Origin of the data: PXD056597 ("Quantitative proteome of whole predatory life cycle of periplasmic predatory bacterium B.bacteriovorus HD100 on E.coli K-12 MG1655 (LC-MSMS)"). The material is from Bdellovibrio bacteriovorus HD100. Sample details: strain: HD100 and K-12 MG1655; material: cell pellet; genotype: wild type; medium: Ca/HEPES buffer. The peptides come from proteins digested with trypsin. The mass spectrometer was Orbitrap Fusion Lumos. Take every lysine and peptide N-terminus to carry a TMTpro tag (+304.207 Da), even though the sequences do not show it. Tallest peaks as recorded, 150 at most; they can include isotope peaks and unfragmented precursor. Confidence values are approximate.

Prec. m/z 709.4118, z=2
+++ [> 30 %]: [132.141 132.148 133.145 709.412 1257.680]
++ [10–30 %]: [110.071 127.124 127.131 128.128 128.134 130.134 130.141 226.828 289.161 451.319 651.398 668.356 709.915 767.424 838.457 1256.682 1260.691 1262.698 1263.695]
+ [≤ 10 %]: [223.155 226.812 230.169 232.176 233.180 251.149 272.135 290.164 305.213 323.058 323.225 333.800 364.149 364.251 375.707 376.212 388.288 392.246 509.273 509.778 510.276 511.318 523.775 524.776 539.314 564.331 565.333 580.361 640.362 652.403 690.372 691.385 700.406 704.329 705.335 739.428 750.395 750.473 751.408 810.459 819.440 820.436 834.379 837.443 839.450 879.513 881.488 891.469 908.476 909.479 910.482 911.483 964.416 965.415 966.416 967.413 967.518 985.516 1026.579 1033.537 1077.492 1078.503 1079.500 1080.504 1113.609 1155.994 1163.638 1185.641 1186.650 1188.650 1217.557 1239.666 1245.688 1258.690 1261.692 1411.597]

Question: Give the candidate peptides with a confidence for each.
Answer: SFEVAEK
Match confidence: 99%

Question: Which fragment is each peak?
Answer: 127.124: tag reporter, 127.131: tag reporter, 128.128: tag reporter, 128.134: tag reporter, 130.134: tag reporter, 130.141: tag reporter, 132.141: tag reporter, 132.148: tag reporter, 133.145: tag reporter, 305.213: intact tag, 364.251: a1, 392.246: b1, 451.319: y1, 511.318: a2, 539.314: b2, 580.361: y2, 640.362: a3, 651.398: y3, 652.403: y3 isotope, 668.356: b3, 700.406: parent-H2O++, 709.412: parent++, 709.915: parent++ isotope, 739.428: a4, 750.473: y4, 767.424: b4, 838.457: b5, 879.513: y5, 1026.579: y6
Another precursor seems to contribute: TTGWSAHIMEQTADNR/3 at m/z 708.01, with 289.161: y2, 564.331: b3, 704.329: y6, 837.443: b5, 908.476: b6, 964.416: y8, 1077.492: y9